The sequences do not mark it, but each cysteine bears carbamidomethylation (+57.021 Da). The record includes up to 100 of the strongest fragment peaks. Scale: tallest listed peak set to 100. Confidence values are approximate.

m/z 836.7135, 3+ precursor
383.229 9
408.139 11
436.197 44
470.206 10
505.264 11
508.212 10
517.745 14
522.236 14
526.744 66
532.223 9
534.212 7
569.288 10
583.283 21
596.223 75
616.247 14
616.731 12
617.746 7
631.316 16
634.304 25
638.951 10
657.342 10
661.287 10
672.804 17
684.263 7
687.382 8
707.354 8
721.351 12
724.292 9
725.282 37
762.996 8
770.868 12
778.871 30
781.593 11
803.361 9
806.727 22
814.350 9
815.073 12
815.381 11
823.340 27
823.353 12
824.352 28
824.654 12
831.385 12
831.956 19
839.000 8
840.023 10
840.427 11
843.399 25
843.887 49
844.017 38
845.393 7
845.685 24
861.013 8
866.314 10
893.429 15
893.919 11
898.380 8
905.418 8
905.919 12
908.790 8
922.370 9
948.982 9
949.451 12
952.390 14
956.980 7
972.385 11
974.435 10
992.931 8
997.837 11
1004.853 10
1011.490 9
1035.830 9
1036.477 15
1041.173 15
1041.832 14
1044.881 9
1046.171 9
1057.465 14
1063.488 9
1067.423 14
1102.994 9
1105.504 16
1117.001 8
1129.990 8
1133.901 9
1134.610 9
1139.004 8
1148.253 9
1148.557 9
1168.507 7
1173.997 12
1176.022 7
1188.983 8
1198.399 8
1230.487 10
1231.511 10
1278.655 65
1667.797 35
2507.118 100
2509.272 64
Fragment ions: {"int. YDE": 408.139, "y4": 436.197, "b8++": 470.206, "int. LIYD": 505.264, "b9-H2O++": 517.745, "b9++": 526.744, "y9++": 534.212, "b10++": 583.283, "y5": 596.223, "b11-NH3++": 631.316, "b12++": 721.351, "y6": 724.292, "b13++": 778.871, "prec-CH4SO+++": 815.381, "y7": 823.353, "b14++": 843.399, "b8-NH3": 922.370, "y8": 952.390, "y9": 1067.423, "b19-H2O++": 1129.990, "b19++": 1139.004, "b10-NH3": 1148.557, "y10": 1230.487, "b11": 1278.655, "b14-H2O": 1667.797}
Leading candidate: QLCDEHGVLLIYDEVQCGM[Oxidation]GR, probability 0.99
Modifications: oxidation on M19
Elemental formula: C104H166N30O36S3
Error: -2.2 ppm
Intensity explained: 34%
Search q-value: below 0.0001
From protein: Acetylornithine aminotransferase 2 (argD2, Q9A652)
Protein positions: 212-232
Organism: Caulobacter vibrioides
Measured neutral mass: 2507.119 Da

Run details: Sample origin: Caulobacter vibrioides NA1000. Recorded for this sample: strain: NA1000; material: whole cells. The protein sample was treated with trypsin for digestion. Which instrument? timsTOF Pro.